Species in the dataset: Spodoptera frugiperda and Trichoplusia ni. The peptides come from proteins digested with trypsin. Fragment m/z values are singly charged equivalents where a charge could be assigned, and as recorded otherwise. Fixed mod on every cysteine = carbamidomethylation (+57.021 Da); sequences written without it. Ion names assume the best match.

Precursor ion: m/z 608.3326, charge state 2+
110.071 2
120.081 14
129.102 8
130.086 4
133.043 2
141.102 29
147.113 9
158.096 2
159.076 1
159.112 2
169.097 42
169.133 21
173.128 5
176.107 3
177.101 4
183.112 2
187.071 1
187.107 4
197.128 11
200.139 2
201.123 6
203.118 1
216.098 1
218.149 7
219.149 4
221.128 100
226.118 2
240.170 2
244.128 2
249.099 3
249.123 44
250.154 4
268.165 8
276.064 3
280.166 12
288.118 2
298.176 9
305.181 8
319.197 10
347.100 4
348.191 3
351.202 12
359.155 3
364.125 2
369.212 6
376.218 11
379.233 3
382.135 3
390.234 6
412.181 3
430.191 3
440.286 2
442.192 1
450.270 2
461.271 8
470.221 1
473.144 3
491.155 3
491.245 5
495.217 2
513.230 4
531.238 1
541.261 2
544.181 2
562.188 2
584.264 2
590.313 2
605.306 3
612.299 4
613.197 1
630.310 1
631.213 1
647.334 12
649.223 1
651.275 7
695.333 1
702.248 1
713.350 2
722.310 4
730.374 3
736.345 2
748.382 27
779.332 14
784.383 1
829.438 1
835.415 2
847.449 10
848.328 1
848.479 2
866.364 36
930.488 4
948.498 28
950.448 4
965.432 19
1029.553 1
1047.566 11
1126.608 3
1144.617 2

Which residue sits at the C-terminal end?
K, lysine.

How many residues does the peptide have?
Residue count: 13.

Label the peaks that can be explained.
- y1, 147.113
- y2, 218.149
- y3, 319.197
- y4, 390.234
- y5, 461.271
- y6, 590.313
- y7, 647.334
- y8, 748.382
- y9, 847.449
- y10, 948.498
- y11, 1047.566
- y12, 1144.617
- b2, 169.097
- b3, 268.165
- b4, 369.212
- y1-H2O, 129.102
- y1-NH3, 130.086
- y2-H2O, 200.139
- y2-NH3, 201.123
- y7-NH3, 630.310
- y8-H2O, 730.374
- y9-H2O, 829.438
- y10-H2O, 930.488
- y11-H2O, 1029.553
- y12-H2O, 1126.608
- b3-H2O, 250.154
- b4-H2O, 351.202
- b5-H2O, 450.270
- a2, 141.102
- a3, 240.170
- internal AAT-H2O, 226.118
- internal AAT, 244.128
- internal PVT-H2O, 280.166
- internal TGE, 288.118
- internal PVT, 298.176
- internal TGEA, 359.155

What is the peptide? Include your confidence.
1) APVTVTGEAATAK (99%)

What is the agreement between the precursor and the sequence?
The m/z should be 608.3326 in theory, so the error is 0.0 ppm.

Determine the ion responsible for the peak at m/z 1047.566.
Ion: y11. m/z: 1047.566. Corresponds to the last 11 residues (VTVTGEAATAK), charge 1+.